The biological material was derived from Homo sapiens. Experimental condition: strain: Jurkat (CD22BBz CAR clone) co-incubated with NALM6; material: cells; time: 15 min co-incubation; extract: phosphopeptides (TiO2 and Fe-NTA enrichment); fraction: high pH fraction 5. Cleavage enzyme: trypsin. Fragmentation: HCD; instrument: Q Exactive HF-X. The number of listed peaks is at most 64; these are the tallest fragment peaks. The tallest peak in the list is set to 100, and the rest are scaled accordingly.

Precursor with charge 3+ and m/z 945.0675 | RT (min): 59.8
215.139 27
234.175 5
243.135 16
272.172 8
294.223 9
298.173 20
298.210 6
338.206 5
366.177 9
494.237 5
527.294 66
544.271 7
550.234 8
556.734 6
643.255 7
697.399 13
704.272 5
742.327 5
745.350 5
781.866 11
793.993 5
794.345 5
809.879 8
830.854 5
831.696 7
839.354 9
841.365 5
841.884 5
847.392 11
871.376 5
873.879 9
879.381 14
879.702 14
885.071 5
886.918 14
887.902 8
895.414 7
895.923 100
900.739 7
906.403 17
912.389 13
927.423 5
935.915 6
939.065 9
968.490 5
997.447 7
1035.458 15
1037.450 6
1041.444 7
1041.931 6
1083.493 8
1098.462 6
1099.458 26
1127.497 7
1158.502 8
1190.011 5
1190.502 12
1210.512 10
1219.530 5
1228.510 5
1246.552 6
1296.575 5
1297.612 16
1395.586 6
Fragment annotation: 298.17: y2 +M[Oxidation]K[Label:2H(4)] | 643.26: y5 +DDD | 742.33: y6 +V | 871.38: y7 +E | 1099.46: y9 +PM | 550.23: y9^2 | 1228.51: y10 +E | 745.35: y12^2 +K[Label:2H(4)]E | 873.88: y14^2 +PC[Carbamidomethyl] | 997.45: y16^2 +DK[Label:2H(4)] | 1098.46: y18^2 +DS | 243.14: b2 +EL | 234.18: y2-CH4SO | 1035.46: y9-CH4SO | 1210.51: y10-H2O | 841.88: y14-CH4SO^2 | 1190.50: y20-H3PO4^2 | 338.21: b3-H2O | 1246.55: b11-H3PO4 | 794.35: b13-H2O^2 | 1037.45: b17-H2O^2 | 1219.53: b21-H3PO4^2 | 215.14: a2 | 939.07: prec-H2O^3
Peptide matches:
1) ELLDS[Phospho]DSDK[Label:2H(4)]PC[Carbamidomethyl]K[Label:2H(4)]EEPMEVDDDM[Oxidation]K[Label:2H(4)]	55%
2) ELLDSDS[Phospho]DK[Label:2H(4)]PC[Carbamidomethyl]K[Label:2H(4)]EEPMEVDDDM[Oxidation]K[Label:2H(4)]	45%
Localization is not certain.
Protein match: Nucleosome-remodeling factor subunit BPTF (BPTF, Q12830)
Precursor neutral mass: 2832.181 Da